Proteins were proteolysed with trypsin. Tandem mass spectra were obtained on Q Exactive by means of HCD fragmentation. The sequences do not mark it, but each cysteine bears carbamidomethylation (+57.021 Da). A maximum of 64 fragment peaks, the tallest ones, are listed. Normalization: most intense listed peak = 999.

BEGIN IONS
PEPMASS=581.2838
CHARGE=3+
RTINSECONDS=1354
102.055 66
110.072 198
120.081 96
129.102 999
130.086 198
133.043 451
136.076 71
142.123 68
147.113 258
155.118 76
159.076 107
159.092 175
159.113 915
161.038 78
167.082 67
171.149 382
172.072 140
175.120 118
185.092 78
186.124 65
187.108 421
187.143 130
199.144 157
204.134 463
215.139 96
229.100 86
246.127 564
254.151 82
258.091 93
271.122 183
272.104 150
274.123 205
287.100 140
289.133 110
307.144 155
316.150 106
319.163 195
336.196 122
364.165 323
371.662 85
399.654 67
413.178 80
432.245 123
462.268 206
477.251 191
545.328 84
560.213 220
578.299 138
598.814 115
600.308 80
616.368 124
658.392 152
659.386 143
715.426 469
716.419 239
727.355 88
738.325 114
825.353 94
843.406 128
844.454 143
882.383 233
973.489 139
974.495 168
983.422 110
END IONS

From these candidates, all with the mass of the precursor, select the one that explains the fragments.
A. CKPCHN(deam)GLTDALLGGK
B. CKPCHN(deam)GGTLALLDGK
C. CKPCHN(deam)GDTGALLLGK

The answer is B.

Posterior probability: 0.95
Annotated peaks:
- imm(H), 110.072
- y1-H2O, 129.102
- y1-NH3, 130.086
- a1, 133.043
- y1, 147.113
- y2-H2O, 186.124
- y2-NH3, 187.108
- y2, 204.134
- b2-H2O, 271.122
- b2-NH3, 272.104
- b2, 289.133
- y3, 319.163
- b6++, 399.654
- y4, 432.245
- y5, 545.328
- y12++, 598.814
- y6, 616.368
- y14++, 727.355